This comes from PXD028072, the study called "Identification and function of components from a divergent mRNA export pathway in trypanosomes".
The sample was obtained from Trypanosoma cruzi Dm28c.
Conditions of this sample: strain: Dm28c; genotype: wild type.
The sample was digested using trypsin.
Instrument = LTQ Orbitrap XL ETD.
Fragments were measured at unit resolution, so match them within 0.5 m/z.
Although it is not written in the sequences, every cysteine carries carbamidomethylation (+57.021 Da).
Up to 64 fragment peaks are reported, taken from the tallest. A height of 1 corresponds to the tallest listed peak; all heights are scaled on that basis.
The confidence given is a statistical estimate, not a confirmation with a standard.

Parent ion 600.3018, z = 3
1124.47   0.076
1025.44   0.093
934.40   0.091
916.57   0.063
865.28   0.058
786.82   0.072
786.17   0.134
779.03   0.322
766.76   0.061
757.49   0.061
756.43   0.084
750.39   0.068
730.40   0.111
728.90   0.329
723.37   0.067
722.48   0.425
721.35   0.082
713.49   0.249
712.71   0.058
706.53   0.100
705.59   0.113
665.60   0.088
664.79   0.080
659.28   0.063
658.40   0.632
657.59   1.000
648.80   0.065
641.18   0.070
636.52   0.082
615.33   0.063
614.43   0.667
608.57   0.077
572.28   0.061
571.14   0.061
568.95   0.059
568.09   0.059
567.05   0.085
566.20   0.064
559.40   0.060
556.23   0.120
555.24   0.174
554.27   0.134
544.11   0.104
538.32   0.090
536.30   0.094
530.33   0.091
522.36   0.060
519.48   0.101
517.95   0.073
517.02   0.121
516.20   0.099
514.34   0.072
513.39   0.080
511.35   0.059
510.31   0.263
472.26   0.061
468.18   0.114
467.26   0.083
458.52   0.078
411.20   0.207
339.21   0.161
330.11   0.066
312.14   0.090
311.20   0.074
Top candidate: QNLESPVDCVFVVHR - 99%
Calculated mass: 1797.8832 Da; Precursor error: +0.2 ppm; Intensity explained: 51%; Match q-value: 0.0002; From protein: C2 domain-containing protein (TCDM_06709, V5BG00); Species: Trypanosoma cruzi
Peak identities: {"y5 or y11++": 657.59, "y10++": 614.43, "y12++": 722.48, "y13++": 779.03, "y4": 510.31, "y12-H2O++": 713.49, "y3": 411.20, "b5-NH3": 555.24, "b5-H2O": 554.27, "b4-NH3": 468.18, "y8++": 516.20, "b9-H2O": 1025.44, "y2": 312.14, "y6": 756.43, "b4-H2O": 467.26, "b11-H2O++": 636.52, "b10-H2O": 1124.47, "b7-H2O": 750.39, "y7": 916.57, "b9++": 522.36, "y4 M+1": 511.35}